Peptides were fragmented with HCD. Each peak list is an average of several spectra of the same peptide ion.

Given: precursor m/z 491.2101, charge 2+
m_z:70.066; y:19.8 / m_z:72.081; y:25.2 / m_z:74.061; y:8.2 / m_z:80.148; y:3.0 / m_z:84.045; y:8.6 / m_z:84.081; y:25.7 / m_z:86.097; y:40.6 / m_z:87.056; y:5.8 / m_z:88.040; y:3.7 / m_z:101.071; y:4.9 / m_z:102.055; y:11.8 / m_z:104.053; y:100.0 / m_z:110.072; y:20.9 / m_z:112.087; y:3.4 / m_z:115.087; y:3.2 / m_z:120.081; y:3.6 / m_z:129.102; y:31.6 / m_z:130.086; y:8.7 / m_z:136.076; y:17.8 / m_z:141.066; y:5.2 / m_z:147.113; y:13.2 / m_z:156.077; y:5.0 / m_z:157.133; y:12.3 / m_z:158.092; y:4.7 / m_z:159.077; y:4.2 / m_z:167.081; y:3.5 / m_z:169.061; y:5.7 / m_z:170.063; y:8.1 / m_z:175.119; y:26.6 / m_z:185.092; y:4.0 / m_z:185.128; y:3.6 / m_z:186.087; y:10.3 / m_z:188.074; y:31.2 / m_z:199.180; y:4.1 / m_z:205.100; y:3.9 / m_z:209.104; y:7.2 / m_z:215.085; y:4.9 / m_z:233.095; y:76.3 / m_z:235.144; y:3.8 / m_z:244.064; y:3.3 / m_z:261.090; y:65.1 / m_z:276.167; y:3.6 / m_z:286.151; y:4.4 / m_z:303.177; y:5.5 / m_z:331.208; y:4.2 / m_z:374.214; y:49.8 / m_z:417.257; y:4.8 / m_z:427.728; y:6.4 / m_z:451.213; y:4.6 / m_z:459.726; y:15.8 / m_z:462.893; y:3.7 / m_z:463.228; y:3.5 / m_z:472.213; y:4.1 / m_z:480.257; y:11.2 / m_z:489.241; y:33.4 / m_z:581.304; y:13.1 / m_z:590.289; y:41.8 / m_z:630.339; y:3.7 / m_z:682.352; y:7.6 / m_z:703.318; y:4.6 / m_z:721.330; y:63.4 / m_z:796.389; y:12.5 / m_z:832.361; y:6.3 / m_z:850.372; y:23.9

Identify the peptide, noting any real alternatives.
1. MEMTN[+0.9840]AQR (confidence 0.99)

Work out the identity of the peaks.
74.061: imm. T
84.045: imm. E-H2O
101.071: imm. Q
102.055: imm. E
104.053: imm. M
112.087: imm. R-NH3
158.092: y1-NH3
175.119: y1
233.095: a2
261.090: b2
286.151: y2-NH3
303.177: y2
374.214: y3
472.213: y4-NH3
489.241: y4
590.289: y5
703.318: y6-H2O
721.330: y6
832.361: y7-H2O
850.372: y7

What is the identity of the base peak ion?
Ion imm. M is the peak at m/z 104.053: the immonium ion of methionine.

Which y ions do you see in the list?
y1, y2, y3, y4, y5, y6 and y7.

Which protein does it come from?
UPF0304 protein YfbU (yfbU, P0A8W8), residues 1 to 8.